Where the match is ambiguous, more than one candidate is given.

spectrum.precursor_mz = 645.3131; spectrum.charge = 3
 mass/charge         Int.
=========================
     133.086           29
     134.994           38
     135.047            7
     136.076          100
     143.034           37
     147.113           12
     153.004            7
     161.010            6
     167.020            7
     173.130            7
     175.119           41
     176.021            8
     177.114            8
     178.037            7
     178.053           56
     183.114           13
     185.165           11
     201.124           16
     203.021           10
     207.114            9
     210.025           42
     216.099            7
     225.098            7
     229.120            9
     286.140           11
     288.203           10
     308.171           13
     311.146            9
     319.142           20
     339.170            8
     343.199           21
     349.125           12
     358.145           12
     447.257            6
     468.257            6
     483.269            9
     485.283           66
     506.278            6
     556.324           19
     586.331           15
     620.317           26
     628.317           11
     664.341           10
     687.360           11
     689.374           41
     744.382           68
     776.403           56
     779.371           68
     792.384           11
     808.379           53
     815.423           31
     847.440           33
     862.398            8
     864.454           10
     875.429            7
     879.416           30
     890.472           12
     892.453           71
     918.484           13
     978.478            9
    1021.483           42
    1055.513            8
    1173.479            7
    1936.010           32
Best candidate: GLHLNEDIYAGMNAM[Oxidation]LR (0.99)
Modifications: oxidation on M15 | Precursor error: -0.6 ppm | Explained intensity: 41% | Cleavages seen: 10 of 16 | Organism: Saccharomyces cerevisiae | Precursor neutral mass: 1932.917 Da | Residues whose order the peaks leave open: G1-H3, L4-E6, G11-M12, A14-M15
Fragment assignments:
m/z 136.076: imm. Y
m/z 175.119: y1
m/z 288.203: y2
m/z 308.171: b3
m/z 506.278: y4
m/z 620.317: y5
m/z 664.341: b6
m/z 687.360: y6-CH4SO
m/z 744.382: y7-CH4SO
m/z 779.371: b7
m/z 808.379: y7
m/z 815.423: y8-CH4SO
m/z 862.398: y8-NH3
m/z 864.454: a8
m/z 875.429: b8-NH3
m/z 879.416: y8
m/z 892.453: b8
m/z 978.478: y9-CH4SO
m/z 1055.513: b9

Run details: Species listed for the study: Chlamydomonas reinhardtii and Saccharomyces cerevisiae. Sample conditions: material: cell lysate; medium: full medium with 2% glucose; extract: GFP-Trap co-immunoprecipitation, on-bead tryptic digest. The digesting enzyme was trypsin. Data were collected on Q Exactive HF. Note that fragments of known charge are reported as if singly charged.